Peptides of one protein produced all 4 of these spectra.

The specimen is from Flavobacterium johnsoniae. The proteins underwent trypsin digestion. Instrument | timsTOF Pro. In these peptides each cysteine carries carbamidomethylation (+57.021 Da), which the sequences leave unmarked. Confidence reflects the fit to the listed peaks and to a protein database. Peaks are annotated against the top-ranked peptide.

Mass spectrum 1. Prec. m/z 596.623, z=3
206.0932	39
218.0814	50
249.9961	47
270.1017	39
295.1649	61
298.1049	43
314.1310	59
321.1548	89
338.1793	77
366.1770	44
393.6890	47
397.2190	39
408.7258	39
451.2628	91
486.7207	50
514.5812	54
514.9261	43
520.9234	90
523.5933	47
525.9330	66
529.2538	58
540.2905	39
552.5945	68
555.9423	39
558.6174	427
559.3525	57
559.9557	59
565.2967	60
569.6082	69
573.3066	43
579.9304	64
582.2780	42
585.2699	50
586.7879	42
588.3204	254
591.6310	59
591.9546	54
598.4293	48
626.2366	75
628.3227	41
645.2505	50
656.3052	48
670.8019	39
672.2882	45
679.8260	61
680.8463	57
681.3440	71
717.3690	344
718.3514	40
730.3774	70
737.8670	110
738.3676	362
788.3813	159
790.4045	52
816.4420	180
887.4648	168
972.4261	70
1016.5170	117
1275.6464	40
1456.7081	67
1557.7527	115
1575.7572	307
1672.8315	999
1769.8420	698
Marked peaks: [(338.1793, "y2+ +YR"), (451.2628, "y3+ +I"), (588.3204, "y4+ +H"), (717.3690, "y5+ +E"), (816.4420, "y6+ +V"), (408.7258, "y6++"), (887.4648, "y7+ +A"), (1016.5170, "y8+ +E"), (680.8463, "y11++ +SEK"), (737.8670, "y12++ +N"), (1575.7572, "y13+ +T"), (788.3813, "y13++"), (525.9330, "y13+++"), (1672.8315, "y14+ +P"), (314.1310, "b3+ +DPT"), (972.4261, "b9+"), (486.7207, "b9++"), (321.1548, "y2-NH3+"), (628.3227, "y10-H2O++"), (1456.7081, "y12-H2O+"), (1557.7527, "y13-H2O+"), (626.2366, "b6-H2O+"), (366.1770, "int. VEH"), (681.3440, "y11++ isotope")]
Assignment: DPTNSEKEAVEHIYR [99%]

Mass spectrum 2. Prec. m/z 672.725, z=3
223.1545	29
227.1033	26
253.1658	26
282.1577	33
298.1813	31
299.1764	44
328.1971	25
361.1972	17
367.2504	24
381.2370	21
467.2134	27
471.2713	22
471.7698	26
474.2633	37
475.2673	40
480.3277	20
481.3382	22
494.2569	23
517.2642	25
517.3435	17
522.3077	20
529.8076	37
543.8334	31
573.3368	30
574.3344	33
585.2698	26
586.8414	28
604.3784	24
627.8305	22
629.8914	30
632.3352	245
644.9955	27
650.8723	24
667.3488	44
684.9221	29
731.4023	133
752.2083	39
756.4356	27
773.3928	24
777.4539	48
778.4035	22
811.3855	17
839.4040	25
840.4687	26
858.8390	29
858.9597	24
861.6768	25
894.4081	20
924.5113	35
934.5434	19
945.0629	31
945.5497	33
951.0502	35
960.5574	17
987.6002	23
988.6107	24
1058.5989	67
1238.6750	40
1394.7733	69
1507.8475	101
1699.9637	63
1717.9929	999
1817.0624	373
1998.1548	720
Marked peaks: [(474.2633, "y4+"), (632.3352, "y6+ +GT"), (731.4023, "y7+ +V"), (471.2713, "y9++ +PI"), (1238.6750, "y12+ +PEA"), (1394.7733, "y13+ +R"), (1507.8475, "y14+ +I"), (1717.9929, "y16+ +PL"), (573.3368, "y16+++"), (1817.0624, "y17+ +V"), (586.8414, "b11++"), (924.5113, "y9-NH3+"), (604.3784, "b6-H2O+"), (381.2370, "b7-NH3++"), (1058.5989, "b10-NH3+"), (529.8076, "b10-NH3++"), (227.1033, "int. PE"), (480.3277, "int. PLIR"), (471.7698, "y9++ isotope")]
Assignment: QAVPLIRPEAPIVGTGLER [99%]

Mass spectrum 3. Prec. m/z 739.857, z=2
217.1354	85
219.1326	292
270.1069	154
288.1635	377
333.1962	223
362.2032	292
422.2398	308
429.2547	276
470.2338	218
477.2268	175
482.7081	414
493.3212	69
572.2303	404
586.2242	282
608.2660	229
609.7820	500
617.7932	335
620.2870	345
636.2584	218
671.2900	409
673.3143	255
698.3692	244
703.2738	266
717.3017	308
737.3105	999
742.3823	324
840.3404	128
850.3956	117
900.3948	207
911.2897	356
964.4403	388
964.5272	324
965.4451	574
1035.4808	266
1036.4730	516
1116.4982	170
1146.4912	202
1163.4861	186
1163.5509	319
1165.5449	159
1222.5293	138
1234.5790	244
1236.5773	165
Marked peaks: [(362.2032, "y4+"), (477.2268, "y5+ +D"), (608.2660, "y6+ +M"), (737.3105, "y7+ +E"), (850.3956, "y8+ +I"), (964.4403, "y9+ +N"), (1035.4808, "y10+ +A"), (1163.5509, "y11+ +Q"), (1234.5790, "y12+ +A"), (617.7932, "y12++"), (742.3823, "b7+"), (1146.4912, "y11-NH3+"), (217.1354, "a2+")]
Assignment: MIAQANIEMDASGK [99%]

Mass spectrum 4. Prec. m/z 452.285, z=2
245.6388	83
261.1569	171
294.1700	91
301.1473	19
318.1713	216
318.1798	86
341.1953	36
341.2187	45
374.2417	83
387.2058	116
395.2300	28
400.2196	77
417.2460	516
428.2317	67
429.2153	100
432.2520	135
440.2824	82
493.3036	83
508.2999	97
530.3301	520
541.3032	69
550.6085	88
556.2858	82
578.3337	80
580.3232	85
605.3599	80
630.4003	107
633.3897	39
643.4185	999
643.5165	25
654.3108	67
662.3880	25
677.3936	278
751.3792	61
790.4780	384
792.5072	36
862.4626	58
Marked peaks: [(318.1798, "y3+ +NGK"), (417.2460, "y4+ +V"), (530.3301, "y5+ +I"), (643.4185, "y6+ +L"), (790.4780, "y7+ +F"), (261.1569, "b2+ +LF"), (374.2417, "b3+ +L"), (301.1473, "y3-NH3+"), (400.2196, "y4-NH3+")]
Assignment: LFLIVNGK [99%]

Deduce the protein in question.
DNA-directed RNA polymerase subunit beta (rpoB, A5FIJ3).

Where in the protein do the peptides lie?
DPTNSEKEAVEHIYR (314-328), MIAQANIEMDASGK (577-590), QAVPLIRPEAPIVGTGLER (650-668), LFLIVNGK (938-945).

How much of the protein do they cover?
56 of the 1270 residues, or 4%.